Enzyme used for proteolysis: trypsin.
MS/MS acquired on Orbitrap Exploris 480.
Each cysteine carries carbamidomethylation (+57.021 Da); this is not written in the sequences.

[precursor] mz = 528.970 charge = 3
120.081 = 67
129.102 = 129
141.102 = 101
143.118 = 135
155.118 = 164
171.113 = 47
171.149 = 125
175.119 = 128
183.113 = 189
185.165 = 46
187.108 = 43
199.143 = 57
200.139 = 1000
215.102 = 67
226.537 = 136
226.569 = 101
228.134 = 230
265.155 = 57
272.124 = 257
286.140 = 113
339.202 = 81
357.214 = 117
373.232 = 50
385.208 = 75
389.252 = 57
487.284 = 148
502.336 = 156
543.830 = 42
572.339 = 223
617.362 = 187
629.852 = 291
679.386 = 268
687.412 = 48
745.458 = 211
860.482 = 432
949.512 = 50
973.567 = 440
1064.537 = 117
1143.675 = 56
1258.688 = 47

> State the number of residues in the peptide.
Length: 14 residues.

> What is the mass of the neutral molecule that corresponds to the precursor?
1583.888 Da, i.e. (m/z − 1.00728) × 3.

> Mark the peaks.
{"y1": 175.12, "y3": 389.25, "y4": 502.34, "y5": 617.36, "y6": 745.46, "y6 2+": 373.23, "y7": 860.48, "y8": 973.57, "y8 2+": 487.28, "y9 2+": 543.83, "y10": 1143.68, "y10 2+": 572.34, "y11": 1258.69, "y11 2+": 629.85, "y12 2+": 679.39, "b2": 228.13, "a2": 200.14, "int(GI-CO)": 143.12, "int(GI)": 171.11, "int(VD-CO)": 187.11, "int(VD)": 215.10, "int(VDG)": 272.12, "int(DGI)": 286.14, "int(IDK)": 357.21, "int(IVDG)": 385.21}

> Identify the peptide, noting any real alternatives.
NIVDGIIDKDLTLR
Match probability: 0.99

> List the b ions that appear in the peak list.
b2.

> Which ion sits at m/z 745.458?
The peak at m/z 745.458 comes from y6, that is, the last 6 residues (KDLTLR), charge 1+.

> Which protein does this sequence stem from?
Type III pantothenate kinase (coaX, H9UDE0), residues 224 to 237.

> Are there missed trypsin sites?
The peptide has 1, after K9.